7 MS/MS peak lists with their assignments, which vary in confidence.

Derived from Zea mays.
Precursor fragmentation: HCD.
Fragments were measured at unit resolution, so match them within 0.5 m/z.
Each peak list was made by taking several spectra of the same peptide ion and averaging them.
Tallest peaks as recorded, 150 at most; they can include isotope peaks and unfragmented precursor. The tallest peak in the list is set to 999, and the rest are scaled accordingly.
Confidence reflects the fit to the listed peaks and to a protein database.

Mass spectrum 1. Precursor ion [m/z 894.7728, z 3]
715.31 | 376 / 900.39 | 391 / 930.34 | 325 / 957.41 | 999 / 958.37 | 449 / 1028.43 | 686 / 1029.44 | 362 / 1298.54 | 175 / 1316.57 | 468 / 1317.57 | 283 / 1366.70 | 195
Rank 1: LSSVPSGGGAIDM[Oxidation]GAPAAVAGGGAAPAEEAK
How sure: 0.60
Close rivals: something else (prob. 0.40)
Assigned peaks: y7 at 715.31 | y10 at 900.39 | y11 at 957.41 | y11 isotope at 958.37 | y12 at 1028.43 | y12 isotope at 1029.44 | b15-H2O at 1298.54 | b15 at 1316.57 | b15 isotope at 1317.57 | y16 at 1366.70

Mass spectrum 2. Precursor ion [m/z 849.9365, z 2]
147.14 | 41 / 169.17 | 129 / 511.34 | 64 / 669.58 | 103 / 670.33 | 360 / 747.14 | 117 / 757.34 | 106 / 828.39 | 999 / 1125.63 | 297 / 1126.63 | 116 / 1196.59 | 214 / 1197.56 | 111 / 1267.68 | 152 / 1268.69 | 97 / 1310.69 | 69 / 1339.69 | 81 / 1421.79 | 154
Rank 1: RELVGDSAPAEAAATVAA
How sure: 0.90
Calculated mass: 1697.8584 Da
Matched intensity: 83%
Assigned peaks: b6 at 670.33 | b7 at 757.34 | b8 at 828.39 | b11 at 1125.63 | b11 isotope at 1126.63 | b12 at 1196.59 | b12 isotope at 1197.56 | b13 at 1267.68 | b13 isotope at 1268.69 | a14 at 1310.69 | b15-H2O at 1421.79

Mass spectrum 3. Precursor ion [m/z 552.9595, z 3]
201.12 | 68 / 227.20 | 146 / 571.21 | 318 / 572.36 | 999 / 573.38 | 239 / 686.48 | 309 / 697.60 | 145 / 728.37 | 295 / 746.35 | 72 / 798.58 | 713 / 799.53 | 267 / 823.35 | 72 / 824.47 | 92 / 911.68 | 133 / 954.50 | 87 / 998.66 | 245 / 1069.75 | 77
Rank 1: QNC[Carbamidomethyl]NAASILLFLHR
How sure: 0.90
Calculated mass: 1655.8566 Da
Matched intensity: 81%
Assigned peaks: y10++ or b5-NH3 at 571.21 | y4 at 572.36 | y4 isotope at 573.38 | b7-H2O at 728.37 | b7 at 746.35 | y6 at 798.58 | y6 isotope at 799.53 | y7 at 911.68 | b9-H2O at 954.50 | y8 at 998.66 | y9 at 1069.75

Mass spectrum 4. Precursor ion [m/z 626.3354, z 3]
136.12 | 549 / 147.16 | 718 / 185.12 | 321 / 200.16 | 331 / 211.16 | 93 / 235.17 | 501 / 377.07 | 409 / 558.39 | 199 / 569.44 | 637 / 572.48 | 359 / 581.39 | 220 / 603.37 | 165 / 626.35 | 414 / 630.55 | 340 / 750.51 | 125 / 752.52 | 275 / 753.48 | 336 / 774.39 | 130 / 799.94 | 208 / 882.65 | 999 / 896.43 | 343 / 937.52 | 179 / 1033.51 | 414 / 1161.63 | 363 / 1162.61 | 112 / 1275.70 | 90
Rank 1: LDFNLLQHLHQEELK
How sure: 0.90
Calculated mass: 1875.9843 Da
Matched intensity: 43%
Species: Zea mays
Assigned peaks: y1 at 147.16 | b2-H2O at 211.16 | y9-H2O++ at 572.48 | y9++ at 581.39 | b5 at 603.37 | y14++ at 882.65 | y7 at 896.43 | y8 at 1033.51 | y9 at 1161.63 | y9 isotope at 1162.61

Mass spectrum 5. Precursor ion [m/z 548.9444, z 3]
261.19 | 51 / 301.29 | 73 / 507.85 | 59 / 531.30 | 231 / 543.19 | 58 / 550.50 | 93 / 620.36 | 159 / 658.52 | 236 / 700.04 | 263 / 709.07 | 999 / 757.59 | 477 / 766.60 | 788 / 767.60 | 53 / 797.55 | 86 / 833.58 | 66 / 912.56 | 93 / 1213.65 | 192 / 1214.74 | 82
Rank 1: LDTTRPQAAAAETN[Deamidated]GK
How sure: 0.90
Calculated mass: 1643.8115 Da
Matched intensity: 83%
Assigned peaks: y3-H2O at 301.29 | y5-H2O at 531.30 | prec-H2O+++ at 543.19 | y6 at 620.36 | y13++ at 658.52 | y14-H2O++ at 700.04 | y14++ at 709.07 | y15-H2O++ at 757.59 | y15++ at 766.60 | y9 at 833.58

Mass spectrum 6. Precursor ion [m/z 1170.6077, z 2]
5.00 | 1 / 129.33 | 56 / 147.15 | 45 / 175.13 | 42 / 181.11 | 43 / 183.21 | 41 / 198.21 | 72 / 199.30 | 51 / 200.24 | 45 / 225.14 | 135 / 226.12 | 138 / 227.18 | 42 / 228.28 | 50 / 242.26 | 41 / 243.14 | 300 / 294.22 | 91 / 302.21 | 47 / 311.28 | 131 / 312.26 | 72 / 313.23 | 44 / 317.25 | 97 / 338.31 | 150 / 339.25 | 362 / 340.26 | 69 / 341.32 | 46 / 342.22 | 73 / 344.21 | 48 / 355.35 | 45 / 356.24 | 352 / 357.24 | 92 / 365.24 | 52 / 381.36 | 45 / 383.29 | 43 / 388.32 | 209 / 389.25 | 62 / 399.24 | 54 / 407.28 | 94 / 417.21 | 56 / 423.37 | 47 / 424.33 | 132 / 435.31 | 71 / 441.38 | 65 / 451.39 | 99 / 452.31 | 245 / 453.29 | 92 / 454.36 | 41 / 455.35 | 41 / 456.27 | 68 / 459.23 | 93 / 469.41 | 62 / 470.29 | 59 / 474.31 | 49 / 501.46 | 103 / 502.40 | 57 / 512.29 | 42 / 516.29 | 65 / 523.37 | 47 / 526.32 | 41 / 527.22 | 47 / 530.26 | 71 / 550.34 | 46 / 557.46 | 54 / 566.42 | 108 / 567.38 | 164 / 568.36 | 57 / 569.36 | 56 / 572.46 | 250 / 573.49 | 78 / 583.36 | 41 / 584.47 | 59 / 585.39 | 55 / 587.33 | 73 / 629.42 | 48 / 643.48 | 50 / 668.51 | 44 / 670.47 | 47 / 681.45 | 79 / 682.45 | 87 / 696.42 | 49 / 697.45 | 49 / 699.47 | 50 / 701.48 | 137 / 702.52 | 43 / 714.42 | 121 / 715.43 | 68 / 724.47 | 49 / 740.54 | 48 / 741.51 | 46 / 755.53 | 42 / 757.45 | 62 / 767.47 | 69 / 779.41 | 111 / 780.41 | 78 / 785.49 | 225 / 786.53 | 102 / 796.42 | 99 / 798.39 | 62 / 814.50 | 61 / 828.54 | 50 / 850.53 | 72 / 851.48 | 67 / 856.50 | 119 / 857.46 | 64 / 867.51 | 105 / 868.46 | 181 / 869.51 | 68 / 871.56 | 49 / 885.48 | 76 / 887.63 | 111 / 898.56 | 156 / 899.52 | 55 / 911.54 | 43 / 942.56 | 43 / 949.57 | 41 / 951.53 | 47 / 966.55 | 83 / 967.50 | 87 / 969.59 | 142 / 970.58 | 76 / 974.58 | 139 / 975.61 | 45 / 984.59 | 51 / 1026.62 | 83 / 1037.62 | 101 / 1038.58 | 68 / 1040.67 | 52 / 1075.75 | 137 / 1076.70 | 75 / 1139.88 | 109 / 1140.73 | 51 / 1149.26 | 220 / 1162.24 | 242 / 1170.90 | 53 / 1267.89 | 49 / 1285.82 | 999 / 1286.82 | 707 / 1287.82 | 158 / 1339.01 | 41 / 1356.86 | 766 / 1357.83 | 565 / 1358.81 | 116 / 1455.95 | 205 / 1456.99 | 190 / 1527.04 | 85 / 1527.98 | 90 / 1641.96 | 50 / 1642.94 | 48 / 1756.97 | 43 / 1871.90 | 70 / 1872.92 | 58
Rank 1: QNLLDDDAVAPLTSWEAIAGLK
How sure: 0.99
Calculated mass: 2339.2009 Da
Matched intensity: 58%
Assigned peaks: y1 at 147.15 | b2-H2O at 225.14 | b2-NH3 at 226.12 | y2-H2O at 242.26 | b2 at 243.14 | y3 at 317.25 | b3-H2O at 338.31 | b3-NH3 at 339.25 | b3 at 356.24 | b3 isotope at 357.24 | y4 at 388.32 | y4 isotope at 389.25 | a4 at 441.38 | b4-H2O at 451.39 | b4-NH3 at 452.31 | b4-NH3 isotope at 453.29 | b4 at 469.41 | y5 at 501.46 | b5-H2O at 566.42 | b5-NH3 at 567.38 | b5-NH3 isotope at 568.36 | y6 at 572.46 | y6 isotope at 573.49 | b5 at 584.47 | y12++ at 643.48 | b6-H2O at 681.45 | b6-NH3 at 682.45 | b6 at 699.47 | y7 at 701.48 | y7 isotope at 702.52 | b7-H2O at 796.42 | b7 at 814.50 | b8-H2O at 867.51 | b8-NH3 at 868.46 | b8 at 885.48 | y8 at 887.63 | b9-H2O at 966.55 | b9-NH3 at 967.50 | y9 at 974.58 | y9 isotope at 975.61 | b9 at 984.59 | b10-H2O at 1037.62 | y10 at 1075.75 | y10 isotope at 1076.70 | y12 at 1285.82 | y12 isotope at 1286.82 | y13 at 1356.86 | y13 isotope at 1357.83 | y14 at 1455.95 | y14 isotope at 1456.99 | y15 at 1527.04 | y15 isotope at 1527.98 | y16 at 1641.96 | y16 isotope at 1642.94 | y17 at 1756.97

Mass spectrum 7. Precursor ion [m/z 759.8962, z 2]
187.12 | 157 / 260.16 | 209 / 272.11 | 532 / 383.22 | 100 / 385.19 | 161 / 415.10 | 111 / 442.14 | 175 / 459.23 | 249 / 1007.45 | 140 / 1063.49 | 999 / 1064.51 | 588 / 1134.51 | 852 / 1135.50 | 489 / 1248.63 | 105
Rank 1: LSALAGWFDVHFR
How sure: 0.90
Calculated mass: 1517.7779 Da
Matched intensity: 83%
Assigned peaks: b3 at 272.11 | b4 at 385.19 | y3-NH3 at 442.14 | y3 at 459.23 | y8 at 1063.49 | y8 isotope at 1064.51 | y9 at 1134.51 | y9 isotope at 1135.50